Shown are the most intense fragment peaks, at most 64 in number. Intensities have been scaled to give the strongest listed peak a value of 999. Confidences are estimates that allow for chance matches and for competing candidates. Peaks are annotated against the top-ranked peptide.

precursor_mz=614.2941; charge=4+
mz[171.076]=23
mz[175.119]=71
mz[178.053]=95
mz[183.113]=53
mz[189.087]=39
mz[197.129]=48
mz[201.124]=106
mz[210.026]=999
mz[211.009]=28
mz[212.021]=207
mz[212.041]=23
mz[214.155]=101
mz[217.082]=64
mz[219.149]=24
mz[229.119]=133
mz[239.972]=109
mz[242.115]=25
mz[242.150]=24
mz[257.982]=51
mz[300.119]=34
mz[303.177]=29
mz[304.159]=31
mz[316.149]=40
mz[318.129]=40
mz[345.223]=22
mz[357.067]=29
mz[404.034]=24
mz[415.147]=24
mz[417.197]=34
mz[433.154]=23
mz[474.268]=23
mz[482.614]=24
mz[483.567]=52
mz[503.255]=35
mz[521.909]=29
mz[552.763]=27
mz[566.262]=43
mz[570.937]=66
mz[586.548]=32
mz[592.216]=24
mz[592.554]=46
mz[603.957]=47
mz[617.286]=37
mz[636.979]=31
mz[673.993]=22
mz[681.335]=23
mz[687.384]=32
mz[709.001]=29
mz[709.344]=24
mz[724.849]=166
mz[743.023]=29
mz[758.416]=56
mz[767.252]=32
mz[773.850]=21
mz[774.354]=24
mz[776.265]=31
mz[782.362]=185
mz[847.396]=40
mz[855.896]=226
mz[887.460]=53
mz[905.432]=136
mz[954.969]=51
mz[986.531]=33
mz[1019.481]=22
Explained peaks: {"y1 +R": 175.119, "y2 +E": 304.159, "y9++": 552.763, "y10++ +E": 617.286, "y11++ +K": 681.335, "y12++ +S": 724.849, "y12+++": 483.567, "y13++ +N[+0.9840]": 782.362, "y13+++": 521.909, "y14++ +F": 855.896, "y14+++": 570.937, "y15++ +V": 905.432, "y15+++": 603.957, "y16++ +V": 954.969, "y16+++": 636.979, "y17++ +E": 1019.481, "y18+++ +S": 709.001, "b2 +LD": 229.119, "b4 +TS": 417.197, "y13-NH3++": 773.850, "a2": 201.124, "internal TSE-H2O": 300.119, "internal SEV": 316.149, "internal TSE": 318.129, "internal DTSE": 433.154, "y13-NH3++ isotope": 774.354}
Top hit: LDTSEVVFN[+0.9840]SKEQGSWGREER
Match confidence: 99%
Molecular formula: C104H160N30O39
Calculated mass: 2453.1459 Da
Precursor error: +0.6 ppm
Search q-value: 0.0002
Organism: Homo sapiens

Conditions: In terms of species, the sample is from Homo sapiens. Sample conditions: material: reconstructed human epidermis. The proteins were cleaved with trypsin. The instrument used was Q Exactive HF.